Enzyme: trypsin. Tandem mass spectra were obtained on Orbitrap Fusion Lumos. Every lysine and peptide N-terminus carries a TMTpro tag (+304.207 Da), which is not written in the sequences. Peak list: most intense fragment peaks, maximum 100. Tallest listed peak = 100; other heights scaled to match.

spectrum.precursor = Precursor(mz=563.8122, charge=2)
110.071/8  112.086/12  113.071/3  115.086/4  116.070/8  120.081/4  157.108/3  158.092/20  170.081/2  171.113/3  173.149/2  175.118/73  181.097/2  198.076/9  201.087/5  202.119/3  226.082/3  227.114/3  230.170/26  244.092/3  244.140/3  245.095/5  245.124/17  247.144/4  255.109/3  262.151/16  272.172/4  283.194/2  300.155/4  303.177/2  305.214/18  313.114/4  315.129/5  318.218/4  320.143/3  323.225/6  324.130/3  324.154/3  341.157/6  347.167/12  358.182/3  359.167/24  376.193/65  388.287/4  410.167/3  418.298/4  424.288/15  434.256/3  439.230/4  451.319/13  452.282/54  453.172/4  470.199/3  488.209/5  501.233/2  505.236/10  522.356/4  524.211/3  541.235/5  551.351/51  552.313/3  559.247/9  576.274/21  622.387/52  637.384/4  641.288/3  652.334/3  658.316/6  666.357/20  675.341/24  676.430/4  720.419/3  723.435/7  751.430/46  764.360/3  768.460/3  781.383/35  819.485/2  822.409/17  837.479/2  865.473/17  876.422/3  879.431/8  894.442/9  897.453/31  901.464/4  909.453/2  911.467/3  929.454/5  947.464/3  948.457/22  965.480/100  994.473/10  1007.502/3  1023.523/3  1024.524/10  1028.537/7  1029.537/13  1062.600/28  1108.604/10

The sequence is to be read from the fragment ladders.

The 2+ precursor ion, m/z 563.8122, has neutral mass 1125.610 Da.

y series | from C-terminus | start H2O + H+ (19.018):
y1 175.118: +156.100 = R
y2 262.151: +87.033 = S
y3 376.193: +114.042 = N
y4 505.236: +129.043 = E
y5 576.274: +71.038 = A
y6 675.341: +99.067 = V
Step from the final y ion to the whole peptide (MH+): 451.28 = F with the terminal +304.21

From a start of one proton (1.007), the b ions read from the N-terminal end:
b1 452.282: +451.275 = F with the terminal +304.21
b2 551.351: +99.069 = V
b3 622.387: +71.036 = A
b4 751.430: +129.043 = E
b5 865.473: +114.043 = N
Between the last b ion and the whole peptide (MH+ - H2O): 243.13 = possibly R + S

Match = FVAENSR, mass (calc.) = 1125.610 Da.

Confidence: near certain, 99%
Interpreted peaks: 112.086: immonium R-NH3, 120.081: immonium F, 157.108: y1-H2O, 158.092: y1-NH3, 171.113: int. VA, 175.118: y1, 201.087: int. AE, 226.082: int. EN-H2O, 244.092: int. EN, 244.140: y2-H2O, 245.124: y2-NH3, 262.151: y2, 300.155: int. VAE, 305.214: intact tag, 315.129: int. AEN, 358.182: y3-H2O, 359.167: y3-NH3, 376.193: y3, 424.288: a1, 452.282: b1, 488.209: y4-NH3, 505.236: y4, 551.351: b2, 559.247: y5-NH3, 576.274: y5, 622.387: b3, 658.316: y6-NH3, 675.341: y6, 723.435: a4, 751.430: b4, 837.479: a5, 865.473: b5